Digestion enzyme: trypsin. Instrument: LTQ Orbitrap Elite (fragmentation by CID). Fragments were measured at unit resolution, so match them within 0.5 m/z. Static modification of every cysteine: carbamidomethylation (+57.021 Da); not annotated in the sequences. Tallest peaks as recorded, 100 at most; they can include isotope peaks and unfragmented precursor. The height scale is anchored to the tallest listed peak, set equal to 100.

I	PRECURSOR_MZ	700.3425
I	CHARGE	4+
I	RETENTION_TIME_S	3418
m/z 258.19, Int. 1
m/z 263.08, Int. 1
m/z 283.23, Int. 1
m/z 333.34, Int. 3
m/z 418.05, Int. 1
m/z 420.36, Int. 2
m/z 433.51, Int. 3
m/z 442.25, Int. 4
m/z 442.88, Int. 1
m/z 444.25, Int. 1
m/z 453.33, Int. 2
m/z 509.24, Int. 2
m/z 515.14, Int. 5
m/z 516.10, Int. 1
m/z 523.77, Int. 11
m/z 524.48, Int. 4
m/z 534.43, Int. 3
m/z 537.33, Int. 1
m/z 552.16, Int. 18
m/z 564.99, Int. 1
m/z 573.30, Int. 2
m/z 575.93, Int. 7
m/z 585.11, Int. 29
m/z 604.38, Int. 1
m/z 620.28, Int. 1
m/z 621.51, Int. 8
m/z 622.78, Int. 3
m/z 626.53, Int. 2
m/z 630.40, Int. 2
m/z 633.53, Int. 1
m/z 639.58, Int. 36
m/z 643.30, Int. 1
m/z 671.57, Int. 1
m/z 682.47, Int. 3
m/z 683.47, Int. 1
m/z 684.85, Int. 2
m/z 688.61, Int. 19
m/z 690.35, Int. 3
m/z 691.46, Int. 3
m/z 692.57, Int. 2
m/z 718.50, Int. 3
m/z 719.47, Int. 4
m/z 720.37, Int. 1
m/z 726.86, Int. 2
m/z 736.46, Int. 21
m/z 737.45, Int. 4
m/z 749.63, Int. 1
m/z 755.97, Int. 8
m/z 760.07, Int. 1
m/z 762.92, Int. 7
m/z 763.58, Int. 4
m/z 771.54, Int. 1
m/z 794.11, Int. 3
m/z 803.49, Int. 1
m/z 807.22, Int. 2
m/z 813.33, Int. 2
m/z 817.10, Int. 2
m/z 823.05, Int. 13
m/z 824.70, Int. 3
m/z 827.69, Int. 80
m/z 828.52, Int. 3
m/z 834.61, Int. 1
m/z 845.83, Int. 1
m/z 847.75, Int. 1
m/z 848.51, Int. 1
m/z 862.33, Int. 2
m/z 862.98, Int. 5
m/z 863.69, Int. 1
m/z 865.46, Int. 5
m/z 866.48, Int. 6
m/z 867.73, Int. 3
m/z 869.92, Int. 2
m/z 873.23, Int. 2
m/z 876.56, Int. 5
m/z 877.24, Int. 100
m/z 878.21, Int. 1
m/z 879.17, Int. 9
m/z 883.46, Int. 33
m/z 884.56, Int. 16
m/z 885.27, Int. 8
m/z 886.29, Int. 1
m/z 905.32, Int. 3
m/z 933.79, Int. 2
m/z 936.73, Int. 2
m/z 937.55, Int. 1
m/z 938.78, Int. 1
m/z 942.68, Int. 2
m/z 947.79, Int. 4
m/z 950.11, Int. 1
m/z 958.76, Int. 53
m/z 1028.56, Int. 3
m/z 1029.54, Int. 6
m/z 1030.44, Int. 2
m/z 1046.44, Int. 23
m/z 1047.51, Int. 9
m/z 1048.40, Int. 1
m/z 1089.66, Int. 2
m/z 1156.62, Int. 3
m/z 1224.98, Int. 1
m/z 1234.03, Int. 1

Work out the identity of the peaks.
333.34 y2, 534.43 y4, 621.51 y5, 736.46 y6, 883.46 y7, 1046.44 y8, 523.77 y8++, 947.79 y16++, 827.69 b16++, 552.16 b16+++, 877.24 b17++, 585.11 b17+++, 958.76 b18++, 639.58 b18+++, 688.61 b19+++, 718.50 y6-H2O, 719.47 y6-NH3, 865.46 y7-H2O, 1028.56 y8-H2O, 1029.54 y8-NH3, 823.05 b23+++ or y22-H2O+++, 879.17 b24-H2O+++ or b24-NH3+++, 720.37 y6-NH3 isotope, 737.45 y6 isotope, 884.56 y7 isotope, 1030.44 y8-NH3 isotope, 1047.51 y8 isotope

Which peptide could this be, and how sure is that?
1) KGEGVSLYAPSHGLQEVYFDSNSWK - 0.99

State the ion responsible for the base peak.
m/z 877.24: b17++, the first 17 residues (KGEGVSLYAPSHGLQEV), charge 2+.

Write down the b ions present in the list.
b16, b17, b18 and b19.

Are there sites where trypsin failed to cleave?
1 found, after K1.